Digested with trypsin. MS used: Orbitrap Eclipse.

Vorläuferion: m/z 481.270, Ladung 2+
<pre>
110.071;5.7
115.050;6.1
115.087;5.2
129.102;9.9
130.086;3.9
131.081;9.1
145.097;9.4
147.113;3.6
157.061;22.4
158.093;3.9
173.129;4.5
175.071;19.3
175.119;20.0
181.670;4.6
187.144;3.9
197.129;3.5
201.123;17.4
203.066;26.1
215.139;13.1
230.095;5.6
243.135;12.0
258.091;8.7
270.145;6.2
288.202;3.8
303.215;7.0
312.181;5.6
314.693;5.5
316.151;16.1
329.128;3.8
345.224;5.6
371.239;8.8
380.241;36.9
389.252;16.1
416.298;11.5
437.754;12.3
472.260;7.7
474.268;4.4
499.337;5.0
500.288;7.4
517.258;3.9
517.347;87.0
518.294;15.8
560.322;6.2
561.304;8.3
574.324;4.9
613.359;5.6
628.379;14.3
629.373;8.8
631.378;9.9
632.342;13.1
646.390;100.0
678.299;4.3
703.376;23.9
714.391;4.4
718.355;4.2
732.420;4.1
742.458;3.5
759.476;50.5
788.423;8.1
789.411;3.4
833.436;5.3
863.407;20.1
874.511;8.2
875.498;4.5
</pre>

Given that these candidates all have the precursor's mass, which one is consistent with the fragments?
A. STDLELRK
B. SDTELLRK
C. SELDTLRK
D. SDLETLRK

SDLETLRK, candidate D. The matched b and y ions number 5 for A, 8 for B, 6 for C and 10 for D.

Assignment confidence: high
Interpreted peaks: 129.102 = y_1-18 | 130.086 = y_1-17 | 147.113 = y_1 | 175.071 = a_2 | 187.144 = internal TL-28 | 197.129 = internal TL-18 | 203.066 = b_2 | 215.139 = internal TL | 243.135 = internal LE | 303.215 = y_2 | 314.693 = y_5-18^2+ | 316.151 = b_3 | 371.239 = y_6-18^2+ | 380.241 = y_6^2+ | 416.298 = y_3 | 437.754 = y_7^2+ | 472.260 = precursor-18^2+ | 499.337 = y_4-18 | 517.347 = y_4 | 628.379 = y_5-18 | 646.390 = y_5 | 759.476 = y_6